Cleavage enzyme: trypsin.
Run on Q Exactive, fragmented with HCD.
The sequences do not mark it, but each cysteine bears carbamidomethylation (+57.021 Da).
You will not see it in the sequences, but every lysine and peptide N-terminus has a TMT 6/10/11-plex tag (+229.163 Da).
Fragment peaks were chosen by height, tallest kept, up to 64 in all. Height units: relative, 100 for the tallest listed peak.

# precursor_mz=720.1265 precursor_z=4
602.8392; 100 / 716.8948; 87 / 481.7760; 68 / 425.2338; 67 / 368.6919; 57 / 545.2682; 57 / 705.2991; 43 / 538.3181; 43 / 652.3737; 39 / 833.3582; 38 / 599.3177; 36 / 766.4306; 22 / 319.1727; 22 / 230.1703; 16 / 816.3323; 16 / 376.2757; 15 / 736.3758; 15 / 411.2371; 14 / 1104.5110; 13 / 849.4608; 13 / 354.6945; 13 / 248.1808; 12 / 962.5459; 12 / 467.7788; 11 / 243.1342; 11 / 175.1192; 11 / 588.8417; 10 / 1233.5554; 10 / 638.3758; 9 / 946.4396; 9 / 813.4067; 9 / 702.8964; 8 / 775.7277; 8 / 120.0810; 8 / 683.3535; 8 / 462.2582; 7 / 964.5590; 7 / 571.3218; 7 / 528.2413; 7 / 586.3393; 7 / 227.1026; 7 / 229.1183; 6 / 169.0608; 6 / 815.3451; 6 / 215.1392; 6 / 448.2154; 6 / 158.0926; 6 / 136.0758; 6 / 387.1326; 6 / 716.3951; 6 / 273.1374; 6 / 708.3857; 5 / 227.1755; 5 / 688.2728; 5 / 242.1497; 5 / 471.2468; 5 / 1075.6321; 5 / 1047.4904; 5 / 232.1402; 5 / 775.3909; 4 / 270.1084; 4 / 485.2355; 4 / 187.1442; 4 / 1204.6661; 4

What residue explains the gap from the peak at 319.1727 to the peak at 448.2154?
The match is glutamate (E): gap 129.0427, residue mass 129.0426.

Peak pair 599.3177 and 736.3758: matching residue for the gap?
Observed 137.0581, residue mass 137.0589, matched to histidine (H).

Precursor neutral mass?
2876.477 Da, which is the difference m/z − 1.00728 multiplied by 4.

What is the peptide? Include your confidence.
TMHHLLLEVEVIEGTLQCPESGR
Confidence: 0.99
Not ruled out: -

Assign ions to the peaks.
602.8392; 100 [b(8)++] / 716.8948; 87 [b(10)++] / 481.7760; 68 [b(6)++] / 425.2338; 67 [b(5)++] / 368.6919; 57 [b(4)++] / 545.2682; 57 [y(5)] / 705.2991; 43 [y(6)] / 538.3181; 43 [b(7)++] / 652.3737; 39 [b(9)++] / 833.3582; 38 [y(7)] / 599.3177; 36 [b(3)] / 766.4306; 22 [b(11)++] / 319.1727; 22 [y(3)] / 230.1703; 16 [cleaved tag] / 816.3323; 16 [y(7)-NH3] / 376.2757; 15 [?] / 736.3758; 15 [b(4)] / 411.2371; 14 [?] / 1104.5110; 13 [y(10)] / 849.4608; 13 [b(5)] / 354.6945; 13 [?] / 248.1808; 12 [?] / 962.5459; 12 [b(6)] / 467.7788; 11 [?] / 243.1342; 11 [internal LE] / 175.1192; 11 [y(1)] / 588.8417; 10 [?] / 1233.5554; 10 [y(11)] / 638.3758; 9 [?] / 946.4396; 9 [y(8)] / 813.4067; 9 [?] / 702.8964; 8 [?] / 775.7277; 8 [?] / 120.0810; 8 [?] / 683.3535; 8 [?] / 462.2582; 7 [b(2)] / 964.5590; 7 [?] / 571.3218; 7 [a(3)] / 528.2413; 7 [y(5)-NH3] / 586.3393; 7 [?] / 227.1026; 7 [internal PE] / 229.1183; 6 [internal EV] / 169.0608; 6 [?] / 815.3451; 6 [y(7)-H2O] / 215.1392; 6 [internal TL] / 448.2154; 6 [y(4)] / 158.0926; 6 [y(1)-NH3] / 136.0758; 6 [?] / 387.1326; 6 [internal CPE] / 716.3951; 6 [?] / 273.1374; 6 [y(5)++] / 708.3857; 5 [a(4)] / 227.1755; 5 [internal LL] / 688.2728; 5 [y(6)-NH3] / 242.1497; 5 [internal LQ] / 471.2468; 5 [internal LEVE] / 1075.6321; 5 [b(7)] / 1047.4904; 5 [y(9)] / 232.1402; 5 [y(2)] / 775.3909; 4 [?] / 270.1084; 4 [?] / 485.2355; 4 [?] / 187.1442; 4 [internal TL-CO] / 1204.6661; 4 [b(8)]